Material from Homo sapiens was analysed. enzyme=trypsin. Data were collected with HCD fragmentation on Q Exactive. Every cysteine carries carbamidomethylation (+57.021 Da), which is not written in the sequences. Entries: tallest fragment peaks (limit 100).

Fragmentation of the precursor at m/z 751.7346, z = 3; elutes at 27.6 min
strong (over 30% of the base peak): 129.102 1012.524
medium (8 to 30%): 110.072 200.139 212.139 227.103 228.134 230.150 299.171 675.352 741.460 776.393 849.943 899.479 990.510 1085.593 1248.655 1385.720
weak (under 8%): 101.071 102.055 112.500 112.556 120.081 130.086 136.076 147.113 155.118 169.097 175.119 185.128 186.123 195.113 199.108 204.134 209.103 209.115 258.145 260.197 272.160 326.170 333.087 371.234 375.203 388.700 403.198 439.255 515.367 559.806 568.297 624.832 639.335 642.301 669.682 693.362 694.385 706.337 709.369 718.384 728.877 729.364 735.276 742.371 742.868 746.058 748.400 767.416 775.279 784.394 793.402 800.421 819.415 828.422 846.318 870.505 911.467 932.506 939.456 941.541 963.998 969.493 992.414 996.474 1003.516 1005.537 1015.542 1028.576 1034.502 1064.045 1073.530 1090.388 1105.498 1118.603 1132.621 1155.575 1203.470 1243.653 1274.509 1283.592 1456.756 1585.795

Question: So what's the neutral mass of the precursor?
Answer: Take the m/z, subtract 1.00728, multiply what remains by 3, and you get 2252.182 Da.

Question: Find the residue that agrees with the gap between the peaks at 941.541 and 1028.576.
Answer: Difference 87.035, in line with serine (S) (residue mass 87.032).

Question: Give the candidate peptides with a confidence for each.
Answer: TKPEVLEAHYGSAEPEKVLR
Estimated confidence: confident
Also possible: none

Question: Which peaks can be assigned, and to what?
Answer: 102.055 imm. E, 110.072 imm. H, 136.076 imm. Y, 175.119 y1, 199.108 internal PE-CO, 209.103 internal AH, 212.139 b2-H2O, 227.103 internal PE, 230.150 b2, 258.145 internal EK, 326.170 internal PEV, 371.234 y6++, 439.255 internal PEVL, 515.367 y4, 568.297 internal PEVLE, 624.832 y11++, 639.335 internal PEVLEA, 675.352 y18+++, 693.362 y12++, 728.877 y13++, 741.460 y6, 746.058 precursor-NH3+++, 784.394 y14-H2O++, 793.402 y14++, 849.943 y15++, 870.505 y7, 899.479 y16++, 941.541 y8, 963.998 y17++, 1003.516 y18-H2O++, 1005.537 b9, 1012.524 y18++, 1028.576 y9, 1085.593 y10, 1248.655 y11, 1385.720 y12, 1456.756 y13, 1585.795 y14